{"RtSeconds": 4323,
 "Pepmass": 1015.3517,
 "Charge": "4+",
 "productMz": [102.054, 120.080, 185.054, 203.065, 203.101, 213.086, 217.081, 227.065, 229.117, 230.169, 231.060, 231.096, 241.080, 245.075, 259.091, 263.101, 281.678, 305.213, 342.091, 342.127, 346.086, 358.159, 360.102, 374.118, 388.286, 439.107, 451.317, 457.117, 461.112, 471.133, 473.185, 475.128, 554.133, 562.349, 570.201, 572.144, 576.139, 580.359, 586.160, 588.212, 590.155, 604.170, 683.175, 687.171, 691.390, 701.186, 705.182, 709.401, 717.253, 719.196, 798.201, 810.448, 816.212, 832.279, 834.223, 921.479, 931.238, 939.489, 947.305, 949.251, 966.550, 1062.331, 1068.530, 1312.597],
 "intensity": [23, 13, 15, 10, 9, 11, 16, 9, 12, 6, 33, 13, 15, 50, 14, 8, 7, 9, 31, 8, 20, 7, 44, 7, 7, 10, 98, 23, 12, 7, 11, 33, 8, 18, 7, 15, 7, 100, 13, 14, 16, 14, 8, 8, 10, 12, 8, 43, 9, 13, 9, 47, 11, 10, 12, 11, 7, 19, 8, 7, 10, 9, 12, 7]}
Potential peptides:
* LDEDDEDDDEDDEDDEDDDDDDFDEEETEEK(+304.21) - very high
Modifications: a TMTpro tag on K31
Calculated monoisotopic mass: 4057.3968 Da
Precursor error: -4.7 ppm
Share of listed intensity explained: 77%
Measured neutral mass: 4057.378 Da
Residues whose order the peaks leave open: L1-D2, E10-F23, D24-E25
Peaks accounted for: y2 (580.359); y1 (451.317); int. DE (245.075); y4 (810.448); int. DED (360.102); y3 (709.401); int. DD (231.060); int. DEDD (475.128); int. DED-H2O (342.091); Imm-E (102.054); int. DDD (346.086); y5 (939.489); y2-H2O (562.349); int. DE-CO (217.081); int. EE-H2O (241.080); int. EE (259.091); b5 (588.212); int. ET (231.096); Imm-F (120.080); b2 (229.117); int. DDDD (461.112); y6 (1068.530); int. ET-H2O (213.086); y5-H2O (921.479); b4 (473.185); int. DD-CO (203.065); y3-H2O (691.390); b7 (832.279); int. ET-CO (203.101); b9 (1062.331); int. DE-H2O (227.065); tag ion (305.213); b6 (717.253); b8 (947.305); int. DF (263.101); y8 (1312.597); b5-H2O (570.201); int. DEE (374.118); y2-H2O^2 (281.678); b3 (358.159)

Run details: Recorded for this sample: fraction: 1. Protein cleavage by trypsin. Ion dissociation was performed by HCD.